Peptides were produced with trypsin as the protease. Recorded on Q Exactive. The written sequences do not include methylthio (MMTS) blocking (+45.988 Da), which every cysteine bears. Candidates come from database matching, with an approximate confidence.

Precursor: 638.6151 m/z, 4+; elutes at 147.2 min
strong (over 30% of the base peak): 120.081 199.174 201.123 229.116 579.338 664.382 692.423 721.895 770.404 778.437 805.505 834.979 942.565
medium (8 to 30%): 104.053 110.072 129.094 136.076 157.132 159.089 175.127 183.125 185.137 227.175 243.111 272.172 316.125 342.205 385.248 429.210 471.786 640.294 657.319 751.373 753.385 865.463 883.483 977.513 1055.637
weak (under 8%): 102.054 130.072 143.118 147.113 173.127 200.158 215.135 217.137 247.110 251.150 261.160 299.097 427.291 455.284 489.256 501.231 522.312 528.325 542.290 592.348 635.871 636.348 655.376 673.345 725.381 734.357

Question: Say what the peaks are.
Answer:
m/z 272.17: y2 +PR
m/z 522.31: y4 +HL
m/z 579.34: y5 +G
m/z 692.42: y6 +I
m/z 805.51: y7 +L
m/z 942.57: y8 +H
m/z 471.79: y8²⁺
m/z 1055.64: y9 +L
m/z 528.33: y9²⁺
m/z 592.35: y10²⁺ +Q
m/z 635.87: y11²⁺ +S
m/z 664.38: y12²⁺ +G
m/z 721.90: y13²⁺ +D
m/z 778.44: y14²⁺ +L
m/z 834.98: y15²⁺ +L
m/z 227.18: b2 +LL
m/z 342.21: b3 +D
m/z 455.28: b4 +L
m/z 770.40: b7 +SNN
m/z 883.48: b8 +L
m/z 655.38: y12-H2O²⁺
m/z 753.39: b7-NH3
m/z 865.46: b8-H2O
m/z 427.29: a4
m/z 173.13: internal LS-CO
m/z 201.12: internal LS
m/z 229.12: internal LD
m/z 251.15: internal LH
m/z 316.13: internal SNN
m/z 429.21: internal LSNN
m/z 110.07: immonium H

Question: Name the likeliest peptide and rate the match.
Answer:
1. LLDLSNNLLLDGSQLHLIGHLPR (prob. 0.99)

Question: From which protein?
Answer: Tubulin-specific chaperone E (TBCE, A0A8V0Y246), residues 257 to 279.

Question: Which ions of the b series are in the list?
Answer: b2, b3, b4, b7 and b8.